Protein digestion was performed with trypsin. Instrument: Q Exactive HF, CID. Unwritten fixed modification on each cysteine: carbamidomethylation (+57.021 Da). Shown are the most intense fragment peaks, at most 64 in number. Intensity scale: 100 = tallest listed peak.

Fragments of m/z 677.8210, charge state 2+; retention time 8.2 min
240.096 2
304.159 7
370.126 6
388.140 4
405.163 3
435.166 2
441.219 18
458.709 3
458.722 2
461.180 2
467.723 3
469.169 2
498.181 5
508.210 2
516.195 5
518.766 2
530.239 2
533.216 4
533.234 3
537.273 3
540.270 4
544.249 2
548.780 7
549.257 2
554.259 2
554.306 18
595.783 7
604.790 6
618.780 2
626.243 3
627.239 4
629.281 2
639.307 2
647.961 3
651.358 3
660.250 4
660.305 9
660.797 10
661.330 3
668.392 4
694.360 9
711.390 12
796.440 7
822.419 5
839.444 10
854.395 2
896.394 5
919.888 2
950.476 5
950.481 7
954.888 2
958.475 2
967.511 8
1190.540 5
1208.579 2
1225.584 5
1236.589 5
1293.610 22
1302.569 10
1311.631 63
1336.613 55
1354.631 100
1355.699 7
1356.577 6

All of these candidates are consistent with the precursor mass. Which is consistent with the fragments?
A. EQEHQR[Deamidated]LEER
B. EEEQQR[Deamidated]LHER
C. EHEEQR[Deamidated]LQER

(B)
For the b and y ions, the match counts are 2 for A, 10 for B and 2 for C.

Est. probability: 90%
Matched peaks: [(304.159, "y2"), (370.126, "b3-H2O"), (388.140, "b3"), (441.219, "y3"), (498.181, "b4-H2O"), (516.195, "b4"), (537.273, "y4-NH3"), (540.270, "y8-NH3++"), (548.780, "y8++"), (554.306, "y4"), (604.790, "y9-NH3++"), (626.243, "b5-H2O"), (694.360, "y5-NH3"), (711.390, "y5"), (822.419, "y6-NH3"), (839.444, "y6"), (896.394, "b7-H2O"), (950.481, "y7-NH3"), (967.511, "y7"), (1208.579, "y9-NH3"), (1225.584, "y9"), (1354.631, "precursor")]